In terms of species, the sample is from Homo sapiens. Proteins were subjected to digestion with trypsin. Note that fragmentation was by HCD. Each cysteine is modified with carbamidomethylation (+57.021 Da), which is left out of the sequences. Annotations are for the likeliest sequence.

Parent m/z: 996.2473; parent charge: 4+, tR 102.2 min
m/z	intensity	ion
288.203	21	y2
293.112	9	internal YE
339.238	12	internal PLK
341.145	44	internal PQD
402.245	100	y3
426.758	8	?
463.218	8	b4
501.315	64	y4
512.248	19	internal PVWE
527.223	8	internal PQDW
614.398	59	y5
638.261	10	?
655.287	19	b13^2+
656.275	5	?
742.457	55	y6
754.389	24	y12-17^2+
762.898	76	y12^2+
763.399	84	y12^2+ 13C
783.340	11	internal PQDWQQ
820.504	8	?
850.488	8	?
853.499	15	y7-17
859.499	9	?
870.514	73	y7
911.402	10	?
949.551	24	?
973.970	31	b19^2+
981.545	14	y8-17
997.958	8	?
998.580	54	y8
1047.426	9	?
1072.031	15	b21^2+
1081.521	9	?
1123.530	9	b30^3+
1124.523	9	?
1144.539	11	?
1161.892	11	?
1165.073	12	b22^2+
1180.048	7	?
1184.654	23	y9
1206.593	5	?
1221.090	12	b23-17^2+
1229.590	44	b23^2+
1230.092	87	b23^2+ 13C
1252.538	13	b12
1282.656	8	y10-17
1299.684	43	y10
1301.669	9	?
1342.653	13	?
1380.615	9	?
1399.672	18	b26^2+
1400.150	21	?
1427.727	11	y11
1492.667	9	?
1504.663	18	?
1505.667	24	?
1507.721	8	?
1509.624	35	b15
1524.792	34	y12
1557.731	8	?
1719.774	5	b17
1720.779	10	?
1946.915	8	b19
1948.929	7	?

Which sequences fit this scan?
{"VAYEGSDSEKGEGAEPLKVPVWEPQDWQQQLVNIR": "99%"}